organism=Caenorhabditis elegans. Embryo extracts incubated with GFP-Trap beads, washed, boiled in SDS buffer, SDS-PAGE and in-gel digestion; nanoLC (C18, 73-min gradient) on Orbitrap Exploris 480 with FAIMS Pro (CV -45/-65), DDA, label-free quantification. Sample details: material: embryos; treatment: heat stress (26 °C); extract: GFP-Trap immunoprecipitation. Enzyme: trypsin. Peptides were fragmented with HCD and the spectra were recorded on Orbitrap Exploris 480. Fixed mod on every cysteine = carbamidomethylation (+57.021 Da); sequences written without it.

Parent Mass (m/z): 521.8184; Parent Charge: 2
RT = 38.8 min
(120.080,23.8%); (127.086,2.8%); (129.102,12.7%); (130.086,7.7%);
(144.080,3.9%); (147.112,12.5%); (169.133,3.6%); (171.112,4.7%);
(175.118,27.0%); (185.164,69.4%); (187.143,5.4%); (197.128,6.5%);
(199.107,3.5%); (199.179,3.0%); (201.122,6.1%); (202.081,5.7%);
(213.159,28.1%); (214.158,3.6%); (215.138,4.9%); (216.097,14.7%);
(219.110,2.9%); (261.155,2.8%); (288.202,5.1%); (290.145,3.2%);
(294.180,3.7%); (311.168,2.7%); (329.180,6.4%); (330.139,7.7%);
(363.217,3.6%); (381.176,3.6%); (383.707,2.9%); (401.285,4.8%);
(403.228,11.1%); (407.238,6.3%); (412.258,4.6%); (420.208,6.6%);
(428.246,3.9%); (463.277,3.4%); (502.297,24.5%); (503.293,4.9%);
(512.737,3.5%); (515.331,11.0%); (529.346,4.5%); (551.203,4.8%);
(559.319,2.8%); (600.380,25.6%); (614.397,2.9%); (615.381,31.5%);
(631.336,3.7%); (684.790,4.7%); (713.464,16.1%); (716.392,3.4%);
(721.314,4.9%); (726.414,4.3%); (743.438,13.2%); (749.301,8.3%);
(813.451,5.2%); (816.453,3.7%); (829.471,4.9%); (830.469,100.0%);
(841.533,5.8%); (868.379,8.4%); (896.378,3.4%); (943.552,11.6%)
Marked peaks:
y1 175.118
y2 290.145
y3 403.228
y4 502.297
y5 615.381
y6 743.438
y7 830.469
y8 943.552
b2 213.159
b4 428.246
y6-NH3 726.414
y6-H2O(2+) 363.217
y7-NH3 813.451
y8-H2O(2+) 463.277
a2 185.164
internal LS 201.122
internal SQ 216.097
internal LSQ-H2O 311.168
internal LSQ 329.180
ID: VLSQLVLDR
Match confidence: almost certain, 99%
Next best: none found
Modified residues: none
Chemical formula: C46H83N13O14
Calculated monoisotopic mass: 1041.6182 Da
Error: +3.8 ppm
Cleavages seen: 8 of 8
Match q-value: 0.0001
Protein's organism: Caenorhabditis elegans
Neutral mass: 1041.622 Da